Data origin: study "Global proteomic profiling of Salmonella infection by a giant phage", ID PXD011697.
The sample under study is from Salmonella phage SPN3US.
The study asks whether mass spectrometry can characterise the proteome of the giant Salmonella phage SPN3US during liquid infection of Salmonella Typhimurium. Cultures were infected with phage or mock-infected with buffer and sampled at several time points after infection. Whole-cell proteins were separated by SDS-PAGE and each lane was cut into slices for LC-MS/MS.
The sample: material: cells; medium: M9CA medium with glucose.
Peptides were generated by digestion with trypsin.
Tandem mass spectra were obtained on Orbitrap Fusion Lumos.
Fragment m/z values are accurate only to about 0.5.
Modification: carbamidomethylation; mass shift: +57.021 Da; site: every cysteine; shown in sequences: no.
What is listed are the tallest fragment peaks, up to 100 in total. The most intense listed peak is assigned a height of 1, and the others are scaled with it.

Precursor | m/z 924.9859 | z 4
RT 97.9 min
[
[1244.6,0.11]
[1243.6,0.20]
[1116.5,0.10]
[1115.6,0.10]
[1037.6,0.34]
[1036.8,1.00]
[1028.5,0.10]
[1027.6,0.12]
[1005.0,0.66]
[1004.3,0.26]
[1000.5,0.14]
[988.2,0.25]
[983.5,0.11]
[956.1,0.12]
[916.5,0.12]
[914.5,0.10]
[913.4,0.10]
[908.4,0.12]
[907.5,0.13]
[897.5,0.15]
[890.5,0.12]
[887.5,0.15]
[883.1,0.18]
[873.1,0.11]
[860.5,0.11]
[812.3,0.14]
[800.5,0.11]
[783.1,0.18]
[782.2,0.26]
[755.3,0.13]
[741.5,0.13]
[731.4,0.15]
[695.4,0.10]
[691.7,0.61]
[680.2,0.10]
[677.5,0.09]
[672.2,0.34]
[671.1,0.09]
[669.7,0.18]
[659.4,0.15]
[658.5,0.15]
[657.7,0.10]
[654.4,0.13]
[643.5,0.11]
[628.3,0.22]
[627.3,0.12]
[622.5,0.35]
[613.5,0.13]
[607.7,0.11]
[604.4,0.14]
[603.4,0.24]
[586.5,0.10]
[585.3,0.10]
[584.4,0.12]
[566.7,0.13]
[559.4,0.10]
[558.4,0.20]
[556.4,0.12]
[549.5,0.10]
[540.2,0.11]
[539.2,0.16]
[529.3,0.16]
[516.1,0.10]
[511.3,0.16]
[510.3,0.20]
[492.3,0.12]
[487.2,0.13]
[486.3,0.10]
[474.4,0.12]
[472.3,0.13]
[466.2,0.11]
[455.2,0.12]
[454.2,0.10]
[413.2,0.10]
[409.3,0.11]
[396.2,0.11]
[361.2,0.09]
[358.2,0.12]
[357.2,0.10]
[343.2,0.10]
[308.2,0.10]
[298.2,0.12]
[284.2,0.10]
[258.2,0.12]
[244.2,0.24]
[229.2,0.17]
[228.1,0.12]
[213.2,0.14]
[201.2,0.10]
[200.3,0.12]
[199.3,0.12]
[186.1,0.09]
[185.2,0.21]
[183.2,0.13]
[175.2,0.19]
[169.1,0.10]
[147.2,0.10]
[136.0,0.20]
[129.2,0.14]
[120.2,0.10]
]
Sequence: GSIYHTIDLDQVVLAPPLTTPCFGQLEKPAM(ox)IR, probability 99%
Chemical formula: C166H266N42O49S2; Calculated monoisotopic mass: 3695.9055 Da; Precursor mass error: +2.4 ppm; Share of listed intensity explained: 30%; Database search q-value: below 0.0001; Protein match: Putative DNA-directed RNA polymerase beta subunit 5 (SPN3US_0241, G5DEY4); Protein positions: 35-67; Taxon: Salmonella phage; Order taken from the database: G1-I3, Y4-T6, I7-D8, V13-A15, P17-L26, P29-I32
Fragment annotation:
1036.8	y18++
691.7	y18+++
622.5	b11++
672.2	b12++
988.2	y17++
603.4	y5
558.4	b5 or b10++
136.0	imm. Y
1243.6	b11
175.2	y1
659.4	b6
731.4	y6
887.5	b8
1000.5	b9
258.2	b3
1244.6	b11 M+1
860.5	y7
120.2	imm. F
1115.6	b10